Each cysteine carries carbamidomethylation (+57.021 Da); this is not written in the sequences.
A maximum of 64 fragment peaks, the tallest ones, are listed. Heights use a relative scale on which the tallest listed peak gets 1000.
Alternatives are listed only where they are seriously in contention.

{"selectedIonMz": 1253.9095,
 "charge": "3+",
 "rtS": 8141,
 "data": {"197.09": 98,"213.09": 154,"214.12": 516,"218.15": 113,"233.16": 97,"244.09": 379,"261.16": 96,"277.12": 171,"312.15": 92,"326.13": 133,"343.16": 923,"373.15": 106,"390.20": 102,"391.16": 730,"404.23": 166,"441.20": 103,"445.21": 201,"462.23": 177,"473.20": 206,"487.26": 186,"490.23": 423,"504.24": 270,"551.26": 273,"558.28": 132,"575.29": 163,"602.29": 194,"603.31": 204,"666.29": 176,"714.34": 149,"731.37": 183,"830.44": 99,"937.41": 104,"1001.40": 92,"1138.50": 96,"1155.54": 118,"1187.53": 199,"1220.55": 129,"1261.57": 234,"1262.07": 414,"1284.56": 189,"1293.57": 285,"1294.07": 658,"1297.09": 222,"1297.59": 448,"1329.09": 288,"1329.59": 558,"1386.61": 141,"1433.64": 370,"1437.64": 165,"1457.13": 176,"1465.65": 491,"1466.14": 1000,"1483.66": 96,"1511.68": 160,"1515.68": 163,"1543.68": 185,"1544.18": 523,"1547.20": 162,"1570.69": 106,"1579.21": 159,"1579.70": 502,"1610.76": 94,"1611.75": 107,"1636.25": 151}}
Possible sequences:
  VNEFIAGVGTDAPDVEEENVFSRPSVGYDDM(ox)WAK: confident, 99%
Modifications: oxidation on M31 | Molecular formula: C165H243N41O58S | Monoisotopic mass: 3758.7046 Da | Mass error: +0.5 ppm | Intensity explained: 92% | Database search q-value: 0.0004 | Neutral mass: 3758.707 Da | Residues whose order the peaks leave open: V1-N2, G9-T10, P13-D14, V15-R23, P24-V26, G27-Y28, A33-K34
Peak identities:
218.15 y2+ +AK
404.23 y3+ +W
551.26 y4+ +M(ox)
666.29 y5+ +D
391.16 y6++ +D
1001.40 y8+ +GY
1284.56 y11+ +PSV
1187.53 y20++
1293.57 y22++ +PD
1329.09 y23++ +A
1386.61 y24++ +D
1465.65 y26++ +GT
1543.68 y28++ +GV
1579.21 y29++ +A
214.12 b2+ +VN
343.16 b3+ +E
490.23 b4+ +F
603.31 b5+ +I
731.37 b7+ +AG
830.44 b8+ +V
487.26 y4-CH4SO+
602.29 y5-CH4SO+
937.41 y8-CH4SO+
1220.55 y11-CH4SO+
1610.76 y14-CH4SO+
1155.54 y20-CH4SO++
1261.57 y22-CH4SO++
1297.09 y23-CH4SO++
1433.64 y26-CH4SO++
1457.13 y26-NH3++
1511.68 y28-CH4SO++
1547.20 y29-CH4SO++
1570.69 y29-NH3++
197.09 b2-NH3+
326.13 b3-NH3+
473.20 b4-NH3+
714.34 b7-NH3+
462.23 a4+
213.09 int PD
233.16 int FI-CO
244.09 int NE
261.16 int FI
277.12 int EF
312.15 int PDV
390.20 int EFI
441.20 int PDVE
504.24 int NEFI
1262.07 y22-CH4SO++ isotope
1294.07 y22++ isotope
1297.59 y23-CH4SO++ isotope
1329.59 y23++ isotope
1466.14 y26++ isotope
1544.18 y28++ isotope
1579.70 y29++ isotope
1611.75 y14-CH4SO+ isotope

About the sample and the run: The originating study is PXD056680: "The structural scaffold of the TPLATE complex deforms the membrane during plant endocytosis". Sample origin: Arabidopsis thaliana. The proteins underwent trypsin digestion.